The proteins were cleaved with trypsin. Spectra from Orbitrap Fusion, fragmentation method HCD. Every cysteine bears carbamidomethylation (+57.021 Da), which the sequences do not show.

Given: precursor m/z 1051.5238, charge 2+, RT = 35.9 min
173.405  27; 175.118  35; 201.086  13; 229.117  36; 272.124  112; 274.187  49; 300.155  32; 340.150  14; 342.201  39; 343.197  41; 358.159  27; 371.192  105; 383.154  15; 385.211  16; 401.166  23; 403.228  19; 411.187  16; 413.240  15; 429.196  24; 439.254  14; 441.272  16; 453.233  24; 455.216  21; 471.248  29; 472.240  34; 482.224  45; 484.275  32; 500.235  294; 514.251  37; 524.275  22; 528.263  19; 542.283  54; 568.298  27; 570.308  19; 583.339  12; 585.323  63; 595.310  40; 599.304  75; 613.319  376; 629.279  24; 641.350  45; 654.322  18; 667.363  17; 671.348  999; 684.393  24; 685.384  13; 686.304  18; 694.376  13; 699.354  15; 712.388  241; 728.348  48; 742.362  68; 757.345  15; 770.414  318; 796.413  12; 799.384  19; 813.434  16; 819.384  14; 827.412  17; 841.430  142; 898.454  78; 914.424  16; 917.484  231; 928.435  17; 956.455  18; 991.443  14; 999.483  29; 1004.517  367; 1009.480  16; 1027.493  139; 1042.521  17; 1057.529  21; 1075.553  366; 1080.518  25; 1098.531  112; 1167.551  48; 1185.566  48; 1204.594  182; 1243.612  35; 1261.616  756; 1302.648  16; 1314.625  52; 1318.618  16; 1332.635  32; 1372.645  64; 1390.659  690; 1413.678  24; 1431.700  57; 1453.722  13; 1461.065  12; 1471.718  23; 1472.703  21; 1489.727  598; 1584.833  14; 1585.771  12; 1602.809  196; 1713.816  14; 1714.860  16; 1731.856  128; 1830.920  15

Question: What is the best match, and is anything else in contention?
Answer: AAEVEIVEGEASFVGPNEVR (confident)

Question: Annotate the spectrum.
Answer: 671.35: y6 | 1261.62: y12 | 1390.66: y13 | 1489.73: y14 | 613.32: b6 | 1004.52: y9 | 1075.55: y10 | 770.41: y7 | 500.24: b5 | 712.39: b7 | 917.48: y8 | 1602.81: y15 | 1204.59: y11 | 841.43: b8 | 1027.49: b10 | 1731.86: y16 | 1098.53: b11 | 272.12: b3 | 371.19: b4 | 898.45: b9 | 1372.65: y13-H2O | 585.32: a6 | 1431.70: b14 | 1314.63: b13-H2O | 274.19: y2 | 1167.55: b12-H2O | 1185.57: b12 | 482.22: b5-H2O | 343.20: a4 | 595.31: b6-H2O | 342.20: int(VEI) | 229.12: int(EV) | 175.12: y1 | 1243.61: y12-H2O | 472.24: a5 | 300.16: int(AEV) | 1332.64: b13 | 471.25: int(EVEI) | 358.16: int(EVE) | 1080.52: b11-H2O | 1413.68: b14-H2O | 429.20: int(AEVE) | 684.39: a7 | 1471.72: y14-H2O | 1472.70: y14-NH3 | 403.23: y3 | 654.32: y6-NH3 | 1042.52: prec-H2O++ | 441.27: int(VEIV) | 813.43: a8 | 1009.48: b10-H2O | 1830.92: y17 | 340.15: int(EVE-H2O) | 694.38: b7-H2O | 201.09: int(AE) | 1585.77: b16

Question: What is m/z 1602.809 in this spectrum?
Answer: At m/z 1602.809 the ion is y15, which denotes the last 15 residues (IVEGEASFVGPNEVR), charge 1+.

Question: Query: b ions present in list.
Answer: b3, b4, b5, b6, b7, b8, b9, b10, b11, b12, b13, b14 and b16.